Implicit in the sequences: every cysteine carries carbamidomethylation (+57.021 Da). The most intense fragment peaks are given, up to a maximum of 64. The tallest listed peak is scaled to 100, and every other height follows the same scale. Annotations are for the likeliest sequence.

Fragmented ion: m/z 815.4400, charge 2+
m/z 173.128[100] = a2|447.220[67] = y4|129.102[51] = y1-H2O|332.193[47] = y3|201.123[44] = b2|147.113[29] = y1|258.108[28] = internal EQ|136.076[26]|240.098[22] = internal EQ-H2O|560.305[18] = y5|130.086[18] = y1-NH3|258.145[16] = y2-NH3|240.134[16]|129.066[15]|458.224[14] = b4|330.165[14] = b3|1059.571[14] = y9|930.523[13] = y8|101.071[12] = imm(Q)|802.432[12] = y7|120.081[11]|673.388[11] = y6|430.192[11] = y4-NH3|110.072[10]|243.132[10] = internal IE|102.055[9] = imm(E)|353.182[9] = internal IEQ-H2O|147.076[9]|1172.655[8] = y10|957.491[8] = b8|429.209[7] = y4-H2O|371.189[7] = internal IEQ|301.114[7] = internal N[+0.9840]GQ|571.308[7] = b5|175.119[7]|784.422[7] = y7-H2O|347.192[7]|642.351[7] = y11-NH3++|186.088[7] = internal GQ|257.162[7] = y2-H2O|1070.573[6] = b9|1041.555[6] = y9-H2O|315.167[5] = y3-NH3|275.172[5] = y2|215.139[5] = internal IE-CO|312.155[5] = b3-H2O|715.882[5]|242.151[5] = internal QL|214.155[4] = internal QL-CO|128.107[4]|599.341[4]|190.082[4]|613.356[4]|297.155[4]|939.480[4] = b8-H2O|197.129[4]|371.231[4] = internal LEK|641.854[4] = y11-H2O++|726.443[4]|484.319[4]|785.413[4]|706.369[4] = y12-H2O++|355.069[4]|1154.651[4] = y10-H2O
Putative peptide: SIEQLEKELLN[+0.9840]GQK
Probability correct: 99%
Alternative assignments: nothing close
Formula: C70H120N18O26
Calculated monoisotopic mass: 1628.8621 Da
Share of listed intensity explained: 83%
Bonds covered: 12 of 13
Source protein: Glycerol-3-phosphate dehydrogenase [NAD(+)], cytoplasmic (GPD1, P21695)
Species: Homo sapiens
Order not shown by the fragments: S1-I2

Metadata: Organism of origin: Homo sapiens. Recorded for this sample: material: tumor-near breast tissue section; clinical group: breast adenocarcinoma; method: label-free LC-MS/MS, Q Exactive. Proteins were cut into peptides with trypsin. Which fragmentation method? HCD.